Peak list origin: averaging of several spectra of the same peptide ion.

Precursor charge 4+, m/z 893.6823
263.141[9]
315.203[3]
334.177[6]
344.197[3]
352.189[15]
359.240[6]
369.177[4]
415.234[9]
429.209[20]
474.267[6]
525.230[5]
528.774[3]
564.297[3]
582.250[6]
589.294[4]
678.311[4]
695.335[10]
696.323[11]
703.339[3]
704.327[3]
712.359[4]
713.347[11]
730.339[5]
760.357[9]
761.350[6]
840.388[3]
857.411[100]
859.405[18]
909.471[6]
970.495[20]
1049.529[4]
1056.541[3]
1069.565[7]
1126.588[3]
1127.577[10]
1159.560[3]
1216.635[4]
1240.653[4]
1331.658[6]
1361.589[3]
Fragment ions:
359.24 y3
474.27 y4
589.29 y5
703.34 y6
760.36 y7
857.41 y8
429.21 y8²⁺
970.50 y9
1069.57 y10
1216.64 y11
1331.66 y12
713.35 b7
909.47 b9
1056.54 b10
1127.58 b11
1240.65 b12
840.39 y8-NH3
525.23 b5-H2O
582.25 b6-H2O
695.34 b7-H2O
696.32 b7-NH3
344.20 int. PVF
369.18 int. PDGV
415.23 int. PVFA
761.35 y7 M+1
Best candidate: EANN(deam)LGIPVFAIVDTN(deam)SDPDGVDFVIPGNDDAIR (prob. 0.45); or EAN(deam)NLGIPVFAIVDTN(deam)SDPDGVDFVIPGNDDAIR (prob. 0.45)
Protein match: Small ribosomal subunit protein uS2 (rpsB, P0A7V0)

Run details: Taxonomy: Escherichia coli. Peptides were fragmented with HCD.